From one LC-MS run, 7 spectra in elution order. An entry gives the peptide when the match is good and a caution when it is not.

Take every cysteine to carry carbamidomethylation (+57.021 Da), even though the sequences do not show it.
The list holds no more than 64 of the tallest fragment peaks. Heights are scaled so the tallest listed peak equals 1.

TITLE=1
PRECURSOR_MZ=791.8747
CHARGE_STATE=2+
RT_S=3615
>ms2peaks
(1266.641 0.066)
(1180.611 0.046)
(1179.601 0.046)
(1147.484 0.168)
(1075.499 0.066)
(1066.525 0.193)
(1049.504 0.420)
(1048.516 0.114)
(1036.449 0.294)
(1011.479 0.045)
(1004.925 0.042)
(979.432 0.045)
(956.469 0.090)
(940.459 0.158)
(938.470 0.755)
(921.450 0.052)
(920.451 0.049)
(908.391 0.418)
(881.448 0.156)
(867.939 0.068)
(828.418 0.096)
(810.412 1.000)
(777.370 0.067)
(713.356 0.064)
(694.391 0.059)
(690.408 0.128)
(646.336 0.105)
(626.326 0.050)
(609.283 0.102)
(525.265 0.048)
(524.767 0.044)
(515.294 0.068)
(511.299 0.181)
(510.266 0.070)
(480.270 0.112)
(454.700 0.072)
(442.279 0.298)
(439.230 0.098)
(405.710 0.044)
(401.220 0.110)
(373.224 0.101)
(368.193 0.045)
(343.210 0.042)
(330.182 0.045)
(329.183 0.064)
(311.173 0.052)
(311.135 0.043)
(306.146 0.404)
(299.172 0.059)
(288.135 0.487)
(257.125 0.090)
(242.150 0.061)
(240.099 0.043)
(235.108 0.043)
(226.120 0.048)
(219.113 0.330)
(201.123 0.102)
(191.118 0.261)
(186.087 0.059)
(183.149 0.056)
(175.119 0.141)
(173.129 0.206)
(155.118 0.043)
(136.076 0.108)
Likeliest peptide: AFSIQGAPSDS[+79.9663]GPLR
ID confidence: 90%
Alternative assignments: none
Calculated mass: 1581.7188 Da | Matched intensity: 71% | Measured neutral mass: 1581.735 Da
Explained peaks: 175.119: y1 | 442.279: y4 | 609.283: y5 | 908.391: y8 | 454.700: y8^2+ | 979.432: y9 | 1036.449: y10 | 219.113: b2 | 306.146: b3 | 511.299: y5-98 | 626.326: y6-98 | 713.356: y7-98 | 810.412: y8-98 | 405.710: y8-98^2+ | 881.448: y9-98 | 938.470: y10-98 | 1066.525: y11-98 | 1147.484: y11-17 | 1266.641: y13-98 | 288.135: b3-18 | 401.220: b4-18 | 191.118: a2 | 173.129: internal-SI-28 | 186.087: internal-QG | 201.123: internal-SI | 226.120: internal-GAP | 235.108: internal-FS | 242.150: internal-IQ | 257.125: internal-QGA | 299.172: internal-IQG | 311.173: internal-SIQ-18 | 329.183: internal-SIQ

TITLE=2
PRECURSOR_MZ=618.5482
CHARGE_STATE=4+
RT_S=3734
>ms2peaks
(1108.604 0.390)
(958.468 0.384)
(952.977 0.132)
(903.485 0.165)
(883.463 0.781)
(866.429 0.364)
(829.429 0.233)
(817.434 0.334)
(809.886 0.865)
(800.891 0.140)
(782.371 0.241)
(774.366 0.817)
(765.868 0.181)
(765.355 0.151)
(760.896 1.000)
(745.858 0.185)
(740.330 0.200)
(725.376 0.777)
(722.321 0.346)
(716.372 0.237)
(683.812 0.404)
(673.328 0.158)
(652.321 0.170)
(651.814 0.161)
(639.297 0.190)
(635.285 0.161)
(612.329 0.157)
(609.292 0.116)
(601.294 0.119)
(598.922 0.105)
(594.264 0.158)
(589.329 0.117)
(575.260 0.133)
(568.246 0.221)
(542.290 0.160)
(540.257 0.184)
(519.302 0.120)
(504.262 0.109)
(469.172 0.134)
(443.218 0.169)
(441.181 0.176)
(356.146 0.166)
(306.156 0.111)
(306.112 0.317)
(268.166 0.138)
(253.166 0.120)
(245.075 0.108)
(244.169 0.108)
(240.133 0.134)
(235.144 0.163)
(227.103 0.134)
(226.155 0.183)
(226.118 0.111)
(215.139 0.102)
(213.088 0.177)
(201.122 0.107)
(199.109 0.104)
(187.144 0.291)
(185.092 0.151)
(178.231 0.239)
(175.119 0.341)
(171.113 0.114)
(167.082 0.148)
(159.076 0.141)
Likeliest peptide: TGM[+15.9949]YVATLAGSQS[+79.9663]PKPLMVHMR
ID confidence: 95%
Alternative assignments: none
Calculated mass: 2470.1572 Da | Matched intensity: 63% | Measured neutral mass: 2470.164 Da
Explained peaks: 175.119: y1 | 306.156: y2 | 443.218: y3 | 542.290: y4 | 673.328: y5 | 883.463: y7 | 1108.604: y9 | 745.858: y12^2+ | 774.366: y13^2+ | 809.886: y14^2+ | 540.257: y14^3+ | 866.429: y15^2+ | 159.076: b2 | 306.112: b3 | 469.172: b4 | 568.246: b5 | 740.330: b7 | 589.329: y10-98^2+ | 725.376: y13-98^2+ | 765.355: y13-18^2+ | 760.896: y14-98^2+ | 800.891: y14-18^2+ | 817.434: y15-98^2+ | 903.485: y17-98^2+ | 722.321: b7-18 | 441.181: a4 | 171.113: internal-VA | 187.144: internal-TL-28 | 215.139: internal-TL | 226.155: internal-PK

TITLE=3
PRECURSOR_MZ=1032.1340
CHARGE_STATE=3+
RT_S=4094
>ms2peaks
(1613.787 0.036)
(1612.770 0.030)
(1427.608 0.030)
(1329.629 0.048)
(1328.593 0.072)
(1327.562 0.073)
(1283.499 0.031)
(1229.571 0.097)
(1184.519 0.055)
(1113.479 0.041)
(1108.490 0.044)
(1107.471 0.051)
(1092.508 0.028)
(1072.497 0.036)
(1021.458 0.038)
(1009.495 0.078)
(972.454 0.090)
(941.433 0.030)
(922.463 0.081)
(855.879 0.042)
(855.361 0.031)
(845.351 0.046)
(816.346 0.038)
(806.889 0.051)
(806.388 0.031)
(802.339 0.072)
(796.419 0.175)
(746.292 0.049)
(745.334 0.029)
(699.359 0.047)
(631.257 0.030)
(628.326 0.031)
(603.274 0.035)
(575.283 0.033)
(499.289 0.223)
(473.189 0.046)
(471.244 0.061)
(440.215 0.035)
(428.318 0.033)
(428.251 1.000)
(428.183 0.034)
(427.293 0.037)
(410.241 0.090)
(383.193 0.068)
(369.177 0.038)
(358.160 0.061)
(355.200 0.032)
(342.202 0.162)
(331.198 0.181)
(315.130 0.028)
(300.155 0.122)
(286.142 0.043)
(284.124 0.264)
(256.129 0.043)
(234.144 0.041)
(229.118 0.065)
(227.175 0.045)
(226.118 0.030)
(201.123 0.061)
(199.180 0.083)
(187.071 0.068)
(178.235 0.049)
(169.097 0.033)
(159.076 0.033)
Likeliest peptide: LIDLEDSADVGEQPGEVGYSGS[+79.9663]PAEAPPSK
ID confidence: 85%
Alternative assignments: LIDLEDSADVGEQPGEVGYS[+79.9663]GSPAEAPPSK (5%)
The peaks do not settle the modification site.
Calculated mass: 3093.3704 Da | Matched intensity: 75% | Measured neutral mass: 3093.380 Da
Explained peaks (top candidate): 234.144: y2 | 331.198: y3 | 428.251: y4 | 499.289: y5 | 628.326: y6 | 796.419: y8 | 1107.471: y11 | 1327.562: y13 | 855.361: y17^2+ | 227.175: b2 | 342.202: b3 | 699.359: b6 | 972.454: b9 | 410.241: y4-18 | 922.463: y10-98 | 1009.495: y11-98 | 1229.571: y13-98 | 806.388: y17-98^2+ | 199.180: a2 | 159.076: internal-SA | 169.097: internal-PA | 187.071: internal-AD | 201.123: internal-ID-28 | 226.118: internal-QP | 229.118: internal-ID | 284.124: internal-PGE | 286.142: internal-ADV | 315.130: internal-GEQ | 358.160: internal-DLE | 369.177: internal-PAEA | 383.193: internal-PGEV | 440.215: internal-PGEVG | 471.244: internal-IDLE | 473.189: internal-DLED | 603.274: internal-PGEVGY | 806.889: y17-98^2+ M+1

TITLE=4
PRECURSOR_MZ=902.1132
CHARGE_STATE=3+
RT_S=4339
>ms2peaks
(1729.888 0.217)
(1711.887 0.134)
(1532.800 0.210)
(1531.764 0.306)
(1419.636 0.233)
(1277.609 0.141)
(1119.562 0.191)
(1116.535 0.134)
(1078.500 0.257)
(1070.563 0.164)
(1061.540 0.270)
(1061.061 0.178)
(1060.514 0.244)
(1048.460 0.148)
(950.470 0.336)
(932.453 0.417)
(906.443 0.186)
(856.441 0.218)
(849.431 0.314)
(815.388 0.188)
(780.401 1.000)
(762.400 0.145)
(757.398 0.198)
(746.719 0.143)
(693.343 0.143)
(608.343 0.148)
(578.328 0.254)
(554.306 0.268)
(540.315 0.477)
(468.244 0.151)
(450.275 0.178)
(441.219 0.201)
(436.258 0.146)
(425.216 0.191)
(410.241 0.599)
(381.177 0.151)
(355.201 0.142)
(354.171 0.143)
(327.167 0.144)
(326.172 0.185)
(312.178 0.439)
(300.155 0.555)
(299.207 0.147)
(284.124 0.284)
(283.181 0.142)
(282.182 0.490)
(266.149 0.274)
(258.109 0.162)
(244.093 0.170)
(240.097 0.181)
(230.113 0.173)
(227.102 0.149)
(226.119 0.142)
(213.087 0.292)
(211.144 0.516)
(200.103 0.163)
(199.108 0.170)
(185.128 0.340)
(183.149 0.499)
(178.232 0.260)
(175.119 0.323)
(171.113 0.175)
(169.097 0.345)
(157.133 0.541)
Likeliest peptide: ALDPAPLAQPTPLGSVQTS[+79.9663]PELEHR
ID confidence: 90%
Alternative assignments: none
Calculated mass: 2703.3269 Da | Matched intensity: 49% | Measured neutral mass: 2703.318 Da
Explained peaks: 175.119: y1 | 312.178: y2 | 441.219: y3 | 554.306: y4 | 780.401: y6 | 1048.460: y8 | 1419.636: y12 | 815.388: y14^2+ | 185.128: b2 | 300.155: b3 | 468.244: b5 | 762.400: y6-18 | 849.431: y7-98 | 425.216: y7-98^2+ | 950.470: y8-98 | 1729.888: y16-98 | 157.133: a2 | 266.149: internal-PAP | 282.182: internal-APL | 284.124: internal-DPA | 326.172: internal-LDP | 327.167: internal-QPT | 381.177: internal-DPAP | 410.241: internal-PLAQ | 578.328: internal-PAPLAQ | 608.343: internal-PLAQPT

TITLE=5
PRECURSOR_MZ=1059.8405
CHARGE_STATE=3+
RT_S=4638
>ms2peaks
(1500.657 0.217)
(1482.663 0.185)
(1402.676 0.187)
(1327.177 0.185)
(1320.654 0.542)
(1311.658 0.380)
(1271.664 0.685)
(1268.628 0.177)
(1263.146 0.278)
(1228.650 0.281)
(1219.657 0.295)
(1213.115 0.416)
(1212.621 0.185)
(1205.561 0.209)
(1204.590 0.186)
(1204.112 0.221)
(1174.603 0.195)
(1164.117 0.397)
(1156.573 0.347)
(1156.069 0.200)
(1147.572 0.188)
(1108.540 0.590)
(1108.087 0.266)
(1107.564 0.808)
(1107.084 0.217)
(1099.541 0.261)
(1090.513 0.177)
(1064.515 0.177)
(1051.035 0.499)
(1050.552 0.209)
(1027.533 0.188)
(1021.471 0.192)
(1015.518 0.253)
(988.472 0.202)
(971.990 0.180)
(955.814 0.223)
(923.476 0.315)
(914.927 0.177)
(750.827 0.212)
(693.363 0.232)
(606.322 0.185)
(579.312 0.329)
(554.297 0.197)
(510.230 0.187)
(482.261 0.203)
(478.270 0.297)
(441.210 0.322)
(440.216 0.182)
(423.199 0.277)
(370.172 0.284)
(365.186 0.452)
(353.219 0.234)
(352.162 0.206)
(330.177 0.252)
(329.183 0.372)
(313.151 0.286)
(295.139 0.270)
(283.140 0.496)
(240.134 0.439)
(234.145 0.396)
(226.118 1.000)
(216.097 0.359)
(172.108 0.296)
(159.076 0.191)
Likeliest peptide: SAGPQSQLLASVIAEKSRS[+79.9663]PS[+79.9663]TESQLMSK
ID confidence: 20%
Alternative assignments: SAGPQSQLLASVIAEKS[+79.9663]RS[+79.9663]PSTESQLMSK (15%); SAGPQSQLLASVIAEKSRS[+79.9663]PST[+79.9663]ESQLMSK (15%); SAGPQSQLLAS[+79.9663]VIAEKSRS[+79.9663]PSTESQLMSK (10%)
The peaks do not settle the modification site.
Measured neutral mass: 3176.500 Da
Explained peaks (top candidate): 234.145: y2 | 365.186: y3 | 478.270: y4 | 606.322: y5 | 693.363: y6 | 159.076: b2 | 216.097: b3 | 313.151: b4 | 441.210: b5 | 1099.541: y20-98^2+ | 1156.069: y21-98^2+ | 1212.621: y22-98^2+ | 295.139: b4-18 | 423.199: b5-18 | 510.230: b6-18 | 226.118: internal-AGP | 283.140: internal-GPQ | 329.183: internal-SQL | 370.172: internal-GPQS | 554.297: internal-PQSQL | 1156.573: y21-98^2+ M+1 | 1213.115: y22-98^2+ M+1

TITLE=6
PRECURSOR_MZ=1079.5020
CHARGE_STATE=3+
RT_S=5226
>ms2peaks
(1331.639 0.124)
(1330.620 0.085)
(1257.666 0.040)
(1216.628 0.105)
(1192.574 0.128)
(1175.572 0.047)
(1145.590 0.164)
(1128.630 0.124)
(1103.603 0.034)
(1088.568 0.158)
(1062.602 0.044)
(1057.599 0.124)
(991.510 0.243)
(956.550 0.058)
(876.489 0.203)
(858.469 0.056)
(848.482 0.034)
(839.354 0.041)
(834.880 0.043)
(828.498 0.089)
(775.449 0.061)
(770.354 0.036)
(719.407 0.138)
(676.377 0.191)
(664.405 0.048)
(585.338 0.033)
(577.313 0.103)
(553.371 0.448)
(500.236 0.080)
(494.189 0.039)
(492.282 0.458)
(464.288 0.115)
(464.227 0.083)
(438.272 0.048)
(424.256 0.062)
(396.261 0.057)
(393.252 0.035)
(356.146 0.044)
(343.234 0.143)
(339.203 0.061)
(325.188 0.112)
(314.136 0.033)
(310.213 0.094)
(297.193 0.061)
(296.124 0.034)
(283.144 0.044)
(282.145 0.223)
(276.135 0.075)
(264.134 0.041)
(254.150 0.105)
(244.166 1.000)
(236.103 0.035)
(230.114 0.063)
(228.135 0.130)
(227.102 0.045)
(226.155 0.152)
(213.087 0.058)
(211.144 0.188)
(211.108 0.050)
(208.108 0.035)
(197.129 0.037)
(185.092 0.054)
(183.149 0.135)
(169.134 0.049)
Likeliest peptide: VQPPSPLPSSIDSNS[+79.9663]S[+79.9663]PEEATQFQPIVPK
ID confidence: 35%
Alternative assignments: VQPPSPLPSSIDS[+79.9663]NSS[+79.9663]PEEATQFQPIVPK (25%); VQPPSPLPS[+79.9663]SIDSNSS[+79.9663]PEEATQFQPIVPK (5%); VQPPSPLPSSIDS[+79.9663]NS[+79.9663]SPEEATQFQPIVPK (5%)
The peaks do not settle the modification site.
Measured neutral mass: 3235.484 Da
Explained peaks (top candidate): 244.166: y2 | 343.234: y3 | 553.371: y5 | 828.498: y7 | 956.550: y8 | 1057.599: y9 | 1128.630: y10 | 1257.666: y11 | 228.135: b2 | 325.188: b3 | 719.407: b7 | 1103.603: b11 | 226.155: y2-18 | 664.405: y6-17 | 211.108: b2-17 | 297.193: a3 | 264.134: internal-PPS-18 | 282.145: internal-PPS | 310.213: internal-PIV | 339.203: internal-QPI | 356.146: internal-PEE | 438.272: internal-QPIV | 492.282: internal-PPSPL | 500.236: internal-PSSID

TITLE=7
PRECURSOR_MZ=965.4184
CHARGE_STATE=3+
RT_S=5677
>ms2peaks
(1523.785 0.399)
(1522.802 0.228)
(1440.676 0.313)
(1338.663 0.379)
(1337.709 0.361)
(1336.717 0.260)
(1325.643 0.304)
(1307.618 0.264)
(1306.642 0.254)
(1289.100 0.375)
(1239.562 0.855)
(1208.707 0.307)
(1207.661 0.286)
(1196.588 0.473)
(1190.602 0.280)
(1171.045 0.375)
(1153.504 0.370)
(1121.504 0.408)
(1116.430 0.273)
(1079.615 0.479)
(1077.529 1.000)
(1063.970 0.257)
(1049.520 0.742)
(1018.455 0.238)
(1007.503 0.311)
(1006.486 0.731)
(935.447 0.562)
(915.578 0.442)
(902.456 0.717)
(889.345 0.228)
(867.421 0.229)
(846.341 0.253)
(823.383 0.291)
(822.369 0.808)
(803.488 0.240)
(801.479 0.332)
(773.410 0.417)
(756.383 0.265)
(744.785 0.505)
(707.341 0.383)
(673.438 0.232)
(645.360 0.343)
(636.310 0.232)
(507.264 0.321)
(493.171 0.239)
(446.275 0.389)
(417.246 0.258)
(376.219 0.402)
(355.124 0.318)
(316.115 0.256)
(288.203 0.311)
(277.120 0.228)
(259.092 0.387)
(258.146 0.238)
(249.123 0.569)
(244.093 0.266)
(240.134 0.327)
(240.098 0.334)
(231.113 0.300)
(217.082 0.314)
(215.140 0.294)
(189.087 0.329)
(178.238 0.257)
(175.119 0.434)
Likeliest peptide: SEPSS[+79.9663]PDHGSSAIEQDLAALDAEMTQK
ID confidence: 50%
Alternative assignments: SEPS[+79.9663]SPDHGSSAIEQDLAALDAEMTQK (15%); SEPSSPDHGS[+79.9663]SAIEQDLAALDAEMTQK (10%); SEPSSPDHGSS[+79.9663]AIEQDLAALDAEMTQK (10%)
The peaks do not settle the modification site.
Measured neutral mass: 2893.233 Da
Explained peaks (top candidate): 376.219: y3 | 507.264: y4 | 636.310: y5 | 707.341: y6 | 822.369: y7 | 935.447: y8 | 1006.486: y9 | 1077.529: y10 | 1190.602: y11 | 217.082: b2 | 258.146: y2-17 | 189.087: a2 | 316.115: internal-DAE

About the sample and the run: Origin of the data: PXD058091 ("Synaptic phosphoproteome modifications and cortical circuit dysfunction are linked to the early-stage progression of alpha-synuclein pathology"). Species sampled: Mus musculus. Experimental condition: strain: C57; material: sensorimotor cortex homogenate; treatment: monomeric alpha-synuclein (control); time: 3 months post-injection; extract: phosphopeptide enrichment (PolyMAC). Peptides were generated by digestion with trypsin. Acquired on Orbitrap Fusion Lumos with HCD.